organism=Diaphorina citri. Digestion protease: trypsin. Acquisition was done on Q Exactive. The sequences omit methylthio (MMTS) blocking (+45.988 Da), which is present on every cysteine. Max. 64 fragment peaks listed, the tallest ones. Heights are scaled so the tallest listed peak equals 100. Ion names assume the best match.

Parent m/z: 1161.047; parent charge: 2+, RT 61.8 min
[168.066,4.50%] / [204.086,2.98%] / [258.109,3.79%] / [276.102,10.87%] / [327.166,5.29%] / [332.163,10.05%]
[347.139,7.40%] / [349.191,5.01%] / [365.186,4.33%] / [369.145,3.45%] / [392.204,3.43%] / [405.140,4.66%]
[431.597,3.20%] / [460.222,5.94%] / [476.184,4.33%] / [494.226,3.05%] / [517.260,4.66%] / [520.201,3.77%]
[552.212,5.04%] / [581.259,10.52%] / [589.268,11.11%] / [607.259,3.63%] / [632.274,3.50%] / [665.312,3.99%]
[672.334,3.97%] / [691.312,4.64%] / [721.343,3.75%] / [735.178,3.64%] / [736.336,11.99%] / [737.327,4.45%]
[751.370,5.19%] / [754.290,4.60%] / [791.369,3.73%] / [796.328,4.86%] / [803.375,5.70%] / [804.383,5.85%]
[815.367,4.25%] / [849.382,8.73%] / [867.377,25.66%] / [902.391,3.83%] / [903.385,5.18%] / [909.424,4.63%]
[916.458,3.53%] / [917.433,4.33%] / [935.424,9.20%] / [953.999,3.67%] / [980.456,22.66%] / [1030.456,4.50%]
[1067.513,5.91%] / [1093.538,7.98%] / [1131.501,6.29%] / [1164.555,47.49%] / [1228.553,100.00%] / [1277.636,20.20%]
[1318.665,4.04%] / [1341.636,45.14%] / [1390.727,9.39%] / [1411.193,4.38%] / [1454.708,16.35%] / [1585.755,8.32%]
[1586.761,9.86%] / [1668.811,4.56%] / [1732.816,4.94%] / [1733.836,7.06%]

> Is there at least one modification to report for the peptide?
Yes, as follows: oxidation on M3 and oxidation on M20.

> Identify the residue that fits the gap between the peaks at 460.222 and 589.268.
For a gap of 129.046, the match is glutamate (E), with residue mass 129.043.

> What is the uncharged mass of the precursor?
With 1.00728 as the proton mass, (m/z − 1.00728) × 2 = 2320.079 Da.

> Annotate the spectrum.
- y3, 365.186
- y4, 494.226
- y5, 581.259
- y7, 815.367
- y8, 902.391
- y10, 1030.456
- y11, 1131.501
- y12, 1228.553
- y13, 1341.636
- y14, 1454.708
- y15, 1585.755
- y16, 1732.816
- b3, 332.163
- b4, 460.222
- b5, 589.268
- b6, 736.336
- b7, 867.377
- b8, 980.456
- b9, 1093.538
- y5-CH4SO, 517.260
- y9-CH4SO, 909.424
- y12-CH4SO, 1164.555
- y13-CH4SO, 1277.636
- y14-CH4SO, 1390.727
- b6-CH4SO, 672.334
- b7-CH4SO, 803.375
- b8-CH4SO, 916.458
- internal QE, 258.109
- internal M(+15.99)Q, 276.102
- internal PTGA, 327.166
- internal AM(+15.99)Q, 347.139
- internal AM(+15.99)QE, 476.184
- internal M(+15.99)QEF, 552.212
- b7-CH4SO isotope, 804.383
- y15 isotope, 1586.761

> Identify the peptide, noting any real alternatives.
LAM(+15.99)QEFMILPTGASSFSEAM(+15.99)K 99%